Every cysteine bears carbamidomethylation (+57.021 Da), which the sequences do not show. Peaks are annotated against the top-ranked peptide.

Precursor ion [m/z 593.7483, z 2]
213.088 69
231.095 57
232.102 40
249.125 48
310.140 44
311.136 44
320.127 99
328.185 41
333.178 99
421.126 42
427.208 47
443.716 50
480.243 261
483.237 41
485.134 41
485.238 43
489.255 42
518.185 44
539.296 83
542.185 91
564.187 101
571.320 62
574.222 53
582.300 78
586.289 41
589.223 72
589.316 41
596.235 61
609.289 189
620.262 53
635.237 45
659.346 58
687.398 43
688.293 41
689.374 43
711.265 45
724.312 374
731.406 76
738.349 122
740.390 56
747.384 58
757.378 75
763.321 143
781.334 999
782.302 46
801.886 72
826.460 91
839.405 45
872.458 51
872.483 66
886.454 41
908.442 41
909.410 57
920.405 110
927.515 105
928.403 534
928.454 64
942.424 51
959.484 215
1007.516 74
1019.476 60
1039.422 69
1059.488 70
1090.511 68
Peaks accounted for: a2 (231.095); y3 (333.178); y4 (480.243); y5 (609.289); y6 (724.312); y7-H2O (763.321); y7 (781.334); y8 (928.403)
Best hit: EEFGDEFDAK [0.99]
Modifications: none
Formula: C52H71N11O21
Precursor mass error: -0.5 ppm
Intensity explained: 43%
Cleavages seen: 6 of 9
Precursor neutral mass: 1185.482 Da
Order not fixed by the main ion series: D8-K10

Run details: The study covers Saccharomyces cerevisiae and Escherichia coli str. K-12 substr. W3110. The study develops a workflow to enrich newly synthesised proteins labelled by BONCAT (azidohomoalanine) using click chemistry and streptavidin affinity capture for metaproteomics. It was tested on a mixture of AHA-labelled E. coli shifted from glucose to lactose and unlabelled yeast. It was then applied to a laboratory biogas reactor community shifted from glucose to ethanol. The sample: extract: newly synthesised protein eluate (amino acid-blocked streptavidin beads). Proteolysis was carried out with trypsin. Instrument | Bruker Daltonics timsTOF series.